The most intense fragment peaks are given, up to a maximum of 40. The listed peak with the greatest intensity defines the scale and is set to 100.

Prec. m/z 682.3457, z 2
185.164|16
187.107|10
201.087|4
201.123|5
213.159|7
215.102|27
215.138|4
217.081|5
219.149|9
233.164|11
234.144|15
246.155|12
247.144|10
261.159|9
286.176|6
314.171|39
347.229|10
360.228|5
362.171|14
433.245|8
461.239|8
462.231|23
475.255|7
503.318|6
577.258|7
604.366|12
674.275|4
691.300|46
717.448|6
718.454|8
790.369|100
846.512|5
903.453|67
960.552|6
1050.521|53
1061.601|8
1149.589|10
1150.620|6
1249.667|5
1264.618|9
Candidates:
1. VDVFIVNDSEAR (0.99)
Mods: none
Error: -0.8 ppm
Intensity explained: 84%
Cleavages seen: 9 of 11
Organism: Chlorobaculum tepidum
Measured neutral mass: 1362.677 Da
Interpreted peaks: internal IV-CO = 185.164, a2 = 187.107, internal EA = 201.087, internal IV = 213.159, b2 = 215.102, internal SE = 217.081, internal VF-CO = 219.149, internal FI-CO = 233.164, y2 = 246.155, internal VF = 247.144, internal FI = 261.159, a3 = 286.176, b3 = 314.171, internal VFI = 360.228, internal DVF = 362.171, a4 = 433.245, b4 = 461.239, y4 = 462.231, internal DVFI = 475.255, y5 = 577.258, y6-NH3 = 674.275, y6 = 691.300, y7 = 790.369, y8 = 903.453, y9 = 1050.521, y10 = 1149.589, y11 = 1264.618
Apparently also in the isolation window: IGMTNQITGVISK/2 at m/z 681.38, with y2 = 234.144, y3 = 347.229, y5 = 503.318, y6 = 604.366, y7 = 717.448

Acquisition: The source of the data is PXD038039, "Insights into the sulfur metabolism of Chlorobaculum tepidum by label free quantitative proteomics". The sample was prepared from Chlorobaculum tepidum TLS. Sample details: material: whole cell lysate; time: 20 hours post incubation. Enzyme: trypsin. How were the ions fragmented? By HCD.